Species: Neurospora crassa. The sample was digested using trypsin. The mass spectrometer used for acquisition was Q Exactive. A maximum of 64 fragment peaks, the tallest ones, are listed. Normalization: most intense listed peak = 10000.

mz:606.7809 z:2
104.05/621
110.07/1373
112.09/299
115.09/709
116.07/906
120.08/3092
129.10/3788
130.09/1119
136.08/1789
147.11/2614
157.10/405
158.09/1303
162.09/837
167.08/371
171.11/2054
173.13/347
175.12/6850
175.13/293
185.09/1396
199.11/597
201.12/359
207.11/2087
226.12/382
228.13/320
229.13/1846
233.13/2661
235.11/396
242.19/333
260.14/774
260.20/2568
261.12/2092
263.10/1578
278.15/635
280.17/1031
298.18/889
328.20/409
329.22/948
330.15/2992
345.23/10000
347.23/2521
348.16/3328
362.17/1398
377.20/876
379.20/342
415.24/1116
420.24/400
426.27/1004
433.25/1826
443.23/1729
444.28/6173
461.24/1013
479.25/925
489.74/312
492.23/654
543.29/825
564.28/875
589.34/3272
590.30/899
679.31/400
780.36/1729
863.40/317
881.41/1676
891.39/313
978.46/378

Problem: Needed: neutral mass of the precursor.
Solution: First m/z − 1.00728, then × 2: 1211.547 Da.

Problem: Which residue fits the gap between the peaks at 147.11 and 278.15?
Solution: The gap amounts to 131.04; the matching residue is methionine (M) at residue mass 131.04.

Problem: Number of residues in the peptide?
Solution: 11 residues in total.

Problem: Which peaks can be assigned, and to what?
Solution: y1 = 147.11, y2 = 278.15, y3 = 379.20, y5 = 564.28, y6 = 679.31, y7 = 780.36, y8 = 881.41, y9 = 978.46, y9^2+ = 489.74, b2 = 235.11, y1-H2O = 129.10, y1-NH3 = 130.09, y2-NH3 = 261.12, y3-NH3 = 362.17, y8-H2O = 863.40, a2 = 207.11, imm(M) = 104.05, imm(F) = 120.08

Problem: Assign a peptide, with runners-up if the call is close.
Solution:
  FSPTTDNATMK, 99%